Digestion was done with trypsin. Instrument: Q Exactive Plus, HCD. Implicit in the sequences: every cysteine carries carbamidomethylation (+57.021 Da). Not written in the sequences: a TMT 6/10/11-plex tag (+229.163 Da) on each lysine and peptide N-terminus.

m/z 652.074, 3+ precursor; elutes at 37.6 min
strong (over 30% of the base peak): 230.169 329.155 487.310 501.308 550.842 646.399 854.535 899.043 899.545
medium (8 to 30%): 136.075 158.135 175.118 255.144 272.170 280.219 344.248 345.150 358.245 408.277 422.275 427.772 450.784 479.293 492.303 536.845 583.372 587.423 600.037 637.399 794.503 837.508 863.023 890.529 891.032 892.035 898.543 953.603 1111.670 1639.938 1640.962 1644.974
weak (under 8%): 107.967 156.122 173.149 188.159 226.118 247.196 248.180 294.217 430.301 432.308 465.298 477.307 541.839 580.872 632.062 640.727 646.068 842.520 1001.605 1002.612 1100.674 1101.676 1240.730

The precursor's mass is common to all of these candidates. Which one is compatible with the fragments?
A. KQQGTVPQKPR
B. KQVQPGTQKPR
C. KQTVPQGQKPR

Select A (KQQGTVPQKPR). Count the b and y ions that match: 16 for A, 5 for B and 5 for C.

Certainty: 99%
Ions assigned:
mz,ion
175.12,y1
230.17,tag ion
255.14,y2-NH3
272.17,y2
294.22,b1 2+
358.25,b2 2+
422.28,b3 2+
427.77,y5 2+
450.78,b4 2+
477.31,y6 2+
492.30,b5-H2O 2+
501.31,b5 2+
541.84,b6-H2O 2+
550.84,b6 2+
583.37,int. PQK
587.42,b1
646.07,p-H2O 3+
646.40,p-NH3 3+
837.51,y5-NH3
854.54,y5
953.60,y6
1001.61,b5
1002.61,b5 isotope
1100.67,b6
1101.68,b6 isotope
1111.67,y8